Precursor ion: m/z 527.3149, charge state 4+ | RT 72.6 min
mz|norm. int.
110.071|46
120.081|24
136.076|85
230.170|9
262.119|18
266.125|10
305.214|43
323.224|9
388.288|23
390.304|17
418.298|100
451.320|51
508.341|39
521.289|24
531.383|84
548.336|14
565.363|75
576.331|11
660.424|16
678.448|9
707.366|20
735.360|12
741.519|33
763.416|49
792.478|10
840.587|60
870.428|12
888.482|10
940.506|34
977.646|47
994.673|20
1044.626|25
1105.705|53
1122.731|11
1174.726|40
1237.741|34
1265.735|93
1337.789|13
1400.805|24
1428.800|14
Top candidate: (tmtpro)-LLPLVHQC(cam)YLNK(tmtpro)
How sure: very strong, 99%
Modifications: a TMTpro tag on the N-terminus, carbamidomethylation on C8 and a TMTpro tag on K12; Error: -0.5 ppm; Explained intensity: 68%; Cleavages seen: 10 of 11; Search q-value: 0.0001; Protein's organism: Rattus norvegicus; Neutral mass: 2105.230 Da
Peak identities:
b1: 418.298
b8: 1265.735
immonium Y: 136.076
b2: 531.383
y2: 565.363
b5: 840.587
b7: 1105.705
y1: 451.320
b6: 977.646
immonium H: 110.071
whole tag: 305.214
a8: 1237.741
b4: 741.519
a9: 1400.805
a1: 390.304
y2-NH3: 548.336
b9: 1428.800
internal-PLVHQC(cam): 735.360
internal-HQ: 266.125
y3: 678.448

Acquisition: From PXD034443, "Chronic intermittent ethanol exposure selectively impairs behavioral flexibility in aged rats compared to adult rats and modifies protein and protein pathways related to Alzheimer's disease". Sample: Rattus norvegicus. Recorded for this sample: material: hippocampus; time: aged (70 weeks old at start); tmt mix: ethanol gavage and water gavage rats; fraction: 3. Proteolysis was carried out with trypsin. Instrument used: Q Exactive HF.